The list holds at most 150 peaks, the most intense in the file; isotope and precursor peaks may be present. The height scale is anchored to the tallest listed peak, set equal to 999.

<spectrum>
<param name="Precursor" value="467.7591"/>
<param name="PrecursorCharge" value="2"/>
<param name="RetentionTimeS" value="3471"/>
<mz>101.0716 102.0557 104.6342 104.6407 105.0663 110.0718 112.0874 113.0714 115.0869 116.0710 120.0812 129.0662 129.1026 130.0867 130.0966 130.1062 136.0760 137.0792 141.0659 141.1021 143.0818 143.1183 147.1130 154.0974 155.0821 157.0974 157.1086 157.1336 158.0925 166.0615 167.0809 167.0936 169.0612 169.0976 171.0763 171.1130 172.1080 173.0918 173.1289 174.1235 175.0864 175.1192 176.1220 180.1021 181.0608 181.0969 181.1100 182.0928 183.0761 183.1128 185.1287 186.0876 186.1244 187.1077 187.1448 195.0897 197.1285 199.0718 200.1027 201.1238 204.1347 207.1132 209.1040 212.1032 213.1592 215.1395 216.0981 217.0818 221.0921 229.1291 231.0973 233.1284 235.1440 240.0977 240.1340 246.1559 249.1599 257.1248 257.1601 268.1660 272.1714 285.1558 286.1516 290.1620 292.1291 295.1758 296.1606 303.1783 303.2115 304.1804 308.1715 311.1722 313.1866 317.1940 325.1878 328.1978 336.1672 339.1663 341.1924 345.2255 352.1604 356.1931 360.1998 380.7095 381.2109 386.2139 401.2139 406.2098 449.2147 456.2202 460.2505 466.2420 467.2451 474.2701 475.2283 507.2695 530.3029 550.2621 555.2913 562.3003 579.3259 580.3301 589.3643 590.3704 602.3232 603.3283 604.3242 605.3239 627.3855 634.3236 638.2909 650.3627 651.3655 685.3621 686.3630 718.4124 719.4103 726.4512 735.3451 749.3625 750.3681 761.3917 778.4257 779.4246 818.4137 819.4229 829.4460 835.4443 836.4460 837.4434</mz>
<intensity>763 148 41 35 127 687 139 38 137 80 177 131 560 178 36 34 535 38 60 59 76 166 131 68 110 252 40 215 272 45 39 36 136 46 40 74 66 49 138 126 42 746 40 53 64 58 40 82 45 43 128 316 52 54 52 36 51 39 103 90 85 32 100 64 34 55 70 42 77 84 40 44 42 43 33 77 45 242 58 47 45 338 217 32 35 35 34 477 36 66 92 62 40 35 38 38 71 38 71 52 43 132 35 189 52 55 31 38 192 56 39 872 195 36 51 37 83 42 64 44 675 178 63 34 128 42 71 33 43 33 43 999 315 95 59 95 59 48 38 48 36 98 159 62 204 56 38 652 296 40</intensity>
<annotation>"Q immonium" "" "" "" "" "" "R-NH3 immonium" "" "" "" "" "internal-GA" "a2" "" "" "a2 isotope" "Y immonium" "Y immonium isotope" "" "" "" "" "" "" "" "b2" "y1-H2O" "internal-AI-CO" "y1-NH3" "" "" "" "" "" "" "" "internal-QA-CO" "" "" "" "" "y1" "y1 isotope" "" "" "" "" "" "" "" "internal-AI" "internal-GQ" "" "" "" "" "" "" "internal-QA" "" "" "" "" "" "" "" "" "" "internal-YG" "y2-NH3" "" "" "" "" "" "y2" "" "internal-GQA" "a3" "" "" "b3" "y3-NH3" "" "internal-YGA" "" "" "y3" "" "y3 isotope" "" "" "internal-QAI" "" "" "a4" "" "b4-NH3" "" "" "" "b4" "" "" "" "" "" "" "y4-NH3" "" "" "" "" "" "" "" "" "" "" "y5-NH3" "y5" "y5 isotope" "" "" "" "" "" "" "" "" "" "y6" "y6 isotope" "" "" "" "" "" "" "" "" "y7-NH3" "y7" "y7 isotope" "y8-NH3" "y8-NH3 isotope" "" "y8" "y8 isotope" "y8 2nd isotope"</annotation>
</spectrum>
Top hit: VGQAIYGAR
Reliability: near certain
Monoisotopic mass: 933.5032 Da
Error: +0.5 ppm
Share of listed intensity explained: 56%
Backbone bonds with an ion: 7 of 8
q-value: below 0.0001
Protein: Pyridoxal phosphate homeostasis protein (L490_2686, A0ABR4RE33)
Position in protein: 243-251
Order not fixed by the main ion series: I5-Y6

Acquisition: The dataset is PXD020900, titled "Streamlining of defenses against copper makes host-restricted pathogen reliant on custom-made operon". This one is from Bordetella bronchiseptica. Peptides were produced with trypsin as the protease. The mass spectrometer used for acquisition was Q Exactive.